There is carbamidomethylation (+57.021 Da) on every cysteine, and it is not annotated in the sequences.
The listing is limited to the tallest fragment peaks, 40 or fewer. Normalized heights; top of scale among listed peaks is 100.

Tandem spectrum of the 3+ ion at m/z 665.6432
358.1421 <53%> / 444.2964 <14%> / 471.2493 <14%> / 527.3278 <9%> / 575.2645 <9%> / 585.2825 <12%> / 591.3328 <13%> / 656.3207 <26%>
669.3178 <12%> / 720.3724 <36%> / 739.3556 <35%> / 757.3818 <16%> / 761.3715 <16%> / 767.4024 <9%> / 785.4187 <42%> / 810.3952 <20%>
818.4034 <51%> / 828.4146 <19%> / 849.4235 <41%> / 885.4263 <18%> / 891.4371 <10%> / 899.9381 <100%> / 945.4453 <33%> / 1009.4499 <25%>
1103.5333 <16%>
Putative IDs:
#1 GHYLNATAGTCEEM[Oxidation]IK[Formyl]R (45%)
#2 GHYLNATAGTCEEM[Oxidation]LK[Formyl]R (45%)
Observed mass: 1993.908 Da
Identified fragments under the best match:
y3: 444.2964
y9-H2O++: 575.2645
b5: 585.2825
y4: 591.3328
b6: 656.3207
y5: 720.3724
b7-H2O: 739.3556
y6-CH4SO: 785.4187
b8-H2O: 810.3952
b8: 828.4146
y6: 849.4235
b9: 885.4263
y7: 1009.4499

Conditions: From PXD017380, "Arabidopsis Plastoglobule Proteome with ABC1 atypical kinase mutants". The sample was prepared from Arabidopsis thaliana. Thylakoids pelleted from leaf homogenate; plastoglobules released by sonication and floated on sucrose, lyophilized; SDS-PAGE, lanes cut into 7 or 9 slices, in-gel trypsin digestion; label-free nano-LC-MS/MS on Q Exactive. Recorded for this sample: strain: Col-0; time: 2.5 weeks growth; medium: soil, 16 hour photoperiod. For digestion, trypsin was used. The spectra were recorded on Q Exactive.